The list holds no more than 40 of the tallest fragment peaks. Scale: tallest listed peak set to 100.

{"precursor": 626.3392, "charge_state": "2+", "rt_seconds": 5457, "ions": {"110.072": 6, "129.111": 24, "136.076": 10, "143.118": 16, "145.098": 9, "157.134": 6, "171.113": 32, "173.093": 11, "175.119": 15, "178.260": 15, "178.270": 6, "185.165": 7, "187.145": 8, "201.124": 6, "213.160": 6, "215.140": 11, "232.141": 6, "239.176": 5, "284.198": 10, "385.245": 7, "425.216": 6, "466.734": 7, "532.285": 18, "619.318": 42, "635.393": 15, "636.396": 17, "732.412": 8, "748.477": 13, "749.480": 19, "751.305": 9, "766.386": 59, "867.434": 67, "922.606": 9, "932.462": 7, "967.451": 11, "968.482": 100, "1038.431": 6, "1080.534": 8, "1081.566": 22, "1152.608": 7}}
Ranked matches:
#1 VAITTFSSNVGR, probability 0.99
PTMs: none; Chemical formula: C54H90N16O18; Monoisotopic mass: 1250.6619 Da; Error: +1.6 ppm; Intensity explained: 64%; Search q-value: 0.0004; Order not fixed by the main ion series: S8-V10
Peak identities: a2 = 143.118, b2 = 171.113, y1 = 175.119, internal-IT-CO = 187.145, internal-IT = 215.140, y2 = 232.141, b3 = 284.198, b4 = 385.245, y8-H2O++ = 425.216, y5 = 532.285, y6 = 619.318, y7 = 766.386, y8 = 867.434, y9 = 968.482, y10 = 1081.566, y11 = 1152.608

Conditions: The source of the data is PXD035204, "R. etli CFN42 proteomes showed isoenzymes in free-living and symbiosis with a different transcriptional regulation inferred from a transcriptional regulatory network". The sample material stems from Rhizobium etli CFN 42. The proteins underwent trypsin digestion. Measured on LTQ (HCD).